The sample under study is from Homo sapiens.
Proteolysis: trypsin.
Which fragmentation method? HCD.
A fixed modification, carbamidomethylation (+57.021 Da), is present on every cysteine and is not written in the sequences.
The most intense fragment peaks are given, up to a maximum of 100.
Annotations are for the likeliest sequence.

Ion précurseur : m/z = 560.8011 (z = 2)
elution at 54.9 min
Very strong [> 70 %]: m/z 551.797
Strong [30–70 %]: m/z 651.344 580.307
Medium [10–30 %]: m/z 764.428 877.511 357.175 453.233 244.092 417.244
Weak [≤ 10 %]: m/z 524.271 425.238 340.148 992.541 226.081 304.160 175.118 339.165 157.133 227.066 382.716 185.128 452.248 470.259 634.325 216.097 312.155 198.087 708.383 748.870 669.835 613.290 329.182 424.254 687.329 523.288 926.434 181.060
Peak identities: 175.118 = y1, 304.160 = y2, 417.244 = y3, 580.307 = y4, 651.344 = y5, 764.428 = y6, 382.716 = y6²⁺, 877.511 = y7, 992.541 = y8, 244.092 = b2, 357.175 = b3, 470.259 = b4, 226.081 = b2-H2O, 227.066 = b2-NH3, 339.165 = b3-H2O, 340.148 = b3-NH3, 452.248 = b4-H2O, 453.233 = b4-NH3, 523.288 = b5-H2O, 524.271 = b5-NH3, 687.329 = b6-NH3, 216.097 = a2, 329.182 = a3, 551.797 = prec-H2O²⁺, 157.133 = internal-LA-CO, 185.128 = internal-LA
Suggested sequence: QDLLAYLQ[+0.9840]R (prob. 0.99)
Molecular formula: C50H81N13O16
Calculated mass: 1119.5924 Da
Precursor neutral mass: 1119.588 Da
Stretches of unproven order: none